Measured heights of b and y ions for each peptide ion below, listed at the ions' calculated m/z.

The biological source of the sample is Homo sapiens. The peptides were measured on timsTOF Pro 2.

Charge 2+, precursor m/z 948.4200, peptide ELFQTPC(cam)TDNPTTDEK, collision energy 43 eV
390.2024 [69] <b_3>
619.3086 [58] <b_5>
690.3304 [100] <y_6>
1020.4480 [97] <y_9>
1092.4667 [70] <b_9>
1277.5314 [64] <y_11>
1378.5791 [29] <y_12>

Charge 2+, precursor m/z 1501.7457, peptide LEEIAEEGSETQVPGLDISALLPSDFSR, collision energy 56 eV
708.3311 [100] <y_6>
814.3829 [85] <b_7>
821.4152 [48] <y_7>
958.4364 [72] <b_9>
1092.5684 [7] <y_10>
1188.5266 [7] <b_11>
1587.8376 [36] <y_15>

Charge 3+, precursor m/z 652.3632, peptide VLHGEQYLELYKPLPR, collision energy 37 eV
305.7054 [18] <y_5++>
350.2187 [20] <b_3>
385.2558 [23] <y_3>
387.2371 [18] <y_6++>
407.2401 [29] <b_4>
414.2060 [24] <b_7++>
443.7791 [27] <y_7++>
482.3085 [100] <y_4>
508.3004 [4] <y_8++>
535.2693 [19] <b_9++>
536.2827 [21] <b_5>
564.8424 [45] <y_9++>
610.4035 [37] <y_5>
646.3741 [22] <y_10++>
664.3413 [41] <b_6>
710.4034 [32] <y_11++>
773.4669 [78] <y_6>
774.9247 [14] <y_12++>
803.4354 [29] <y_13++>
827.4046 [25] <b_7>
842.4589 [22] <b_14++>
871.9648 [45] <y_14++>
886.5509 [42] <y_7>
890.9852 [14] <b_15++>
928.5069 [20] <y_15++>
940.4887 [20] <b_8>
1015.5935 [19] <y_8>
1069.5312 [23] <b_9>
1128.6776 [28] <y_9>
1182.6154 [15] <b_10>
1291.7408 [15] <y_10>
1345.6787 [11] <b_11>
1419.7994 [4] <y_11>
1605.8635 [11] <y_13>

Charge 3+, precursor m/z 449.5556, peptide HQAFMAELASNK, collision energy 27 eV
261.1557 [28] <y_2>
266.1248 [31] <b_2>
266.6581 [40] <y_5++>
308.1390 [40] <b_5++>
337.1619 [34] <b_3>
348.1877 [45] <y_3>
408.1789 [55] <b_7++>
419.2249 [47] <y_4>
484.2303 [100] <b_4>
532.3090 [91] <y_5>
615.2708 [65] <b_5>
661.3515 [73] <y_6>
686.3079 [100] <b_6>
732.3887 [55] <y_7>
815.3505 [90] <b_7>
863.4291 [22] <y_8>
999.4717 [20] <b_9>

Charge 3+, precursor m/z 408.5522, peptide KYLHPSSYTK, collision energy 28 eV
341.6740 [80] <y_6++>
405.2496 [32] <b_3>
466.7455 [35] <y_8++>
498.2558 [13] <y_4>
542.3085 [39] <b_4>
548.2771 [23] <y_9++>
585.2878 [67] <y_5>
682.3406 [100] <y_6>
813.4254 [31] <b_7>
819.3995 [9] <y_7>

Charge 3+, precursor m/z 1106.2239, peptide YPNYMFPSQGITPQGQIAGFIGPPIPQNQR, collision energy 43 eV
303.1775 [88] <y_2>
475.2643 [100] <y_8++>
503.7751 [64] <y_9++>
538.2296 [61] <b_4>
560.3171 [57] <y_10++>
642.3318 [99] <y_5>
816.3385 [57] <b_6>
949.5214 [70] <y_8>
1006.5428 [57] <y_9>
1119.6270 [57] <y_10>
1323.7168 [88] <y_12>

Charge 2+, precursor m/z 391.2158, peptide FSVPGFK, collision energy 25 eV
235.1077 [28] <b_2>
294.1812 [29] <y_2>
334.1761 [17] <b_3>
351.2027 [44] <y_3>
431.2289 [21] <b_4>
448.2554 [66] <y_4>
488.2504 [14] <b_5>
547.3239 [29] <y_5>
634.3559 [100] <y_6>

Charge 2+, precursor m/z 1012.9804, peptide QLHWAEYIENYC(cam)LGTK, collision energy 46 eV
379.2088 [59] <b_3>
418.2660 [79] <y_4>
565.2881 [100] <b_4>
578.2966 [98] <y_5>
636.3253 [48] <b_5>
741.3600 [48] <y_6>
765.3679 [46] <b_6>
855.4029 [33] <y_7>
928.4312 [32] <b_7>
984.4455 [60] <y_8>
1041.5153 [32] <b_8>
1097.5295 [13] <y_9>
1389.6355 [22] <y_11>

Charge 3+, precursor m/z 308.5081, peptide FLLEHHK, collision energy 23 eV
261.1598 [79] <b_2>
284.1717 [100] <y_2>
332.1823 [73] <y_5++>
388.7243 [49] <y_6++>
421.2306 [94] <y_3>
503.2864 [32] <b_4>
550.2732 [89] <y_4>
663.3573 [88] <y_5>

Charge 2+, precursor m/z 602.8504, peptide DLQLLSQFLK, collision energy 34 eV
260.1969 [49] <y_2>
357.1768 [100] <b_3>
407.2653 [36] <y_3>
470.2609 [60] <b_4>
535.3239 [36] <y_4>
622.3559 [97] <y_5>
735.4399 [60] <y_6>
848.5240 [93] <y_7>
976.5826 [42] <y_8>

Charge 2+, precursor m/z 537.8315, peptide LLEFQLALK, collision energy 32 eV
227.1754 [18] <b_2>
260.1969 [6] <y_2>
331.2340 [23] <y_3>
356.2180 [8] <b_3>
444.3181 [11] <y_4>
503.2864 [7] <b_4>
572.3766 [54] <y_5>
631.3450 [17] <b_5>
719.4451 [87] <y_6>
744.4291 [9] <b_6>
815.4662 [9] <b_7>
848.4876 [100] <y_7>
961.5717 [25] <y_8>

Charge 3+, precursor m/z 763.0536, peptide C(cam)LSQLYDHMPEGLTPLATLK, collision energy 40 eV
260.1969 [69] <y_2>
361.1540 [63] <b_3>
361.2445 [79] <y_3>
432.2816 [47] <y_4>
509.2266 [58] <b_8++>
545.3657 [18] <y_5>
570.3372 [99] <y_11++>
602.2966 [32] <b_5>
642.4185 [46] <y_6>
687.7945 [64] <b_11++>
704.3868 [67] <y_13++>
716.3052 [47] <b_12++>
743.4662 [33] <y_7>
772.8472 [66] <b_13++>
823.3711 [93] <b_14++>
880.3869 [41] <b_7>
899.9741 [58] <y_16++>
913.5717 [40] <y_9>
964.0033 [100] <y_17++>
1007.5193 [81] <y_18++>
1017.4459 [44] <b_8>
1042.6143 [34] <y_10>
1064.0614 [39] <y_19++>
1139.6670 [36] <y_11>
1148.4863 [61] <b_9>
1270.7075 [50] <y_12>

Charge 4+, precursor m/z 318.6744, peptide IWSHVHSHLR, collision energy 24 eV
213.1346 [5] <y_3++>
288.2030 [34] <y_2>
425.2619 [46] <y_3>
443.2437 [100] <y_7++>
486.7597 [68] <y_8++>
512.2939 [58] <y_4>
524.2616 [46] <b_4>
649.3528 [44] <y_5>
748.4213 [45] <y_6>

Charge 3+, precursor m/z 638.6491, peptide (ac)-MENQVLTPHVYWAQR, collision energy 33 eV
480.2459 [34] <y_7++>
528.7723 [95] <y_8++>
545.2025 [51] <b_4>
560.2939 [13] <y_4>
579.2961 [78] <y_9++>
635.8382 [46] <y_10++>
644.2708 [38] <b_5>
685.3724 [100] <y_11++>
723.3573 [24] <y_5>
749.4017 [52] <y_12++>
806.4232 [37] <y_13++>
822.4257 [31] <y_6>
870.9445 [35] <y_14++>
959.4846 [5] <y_7>
1056.5374 [33] <y_8>
1157.5851 [43] <y_9>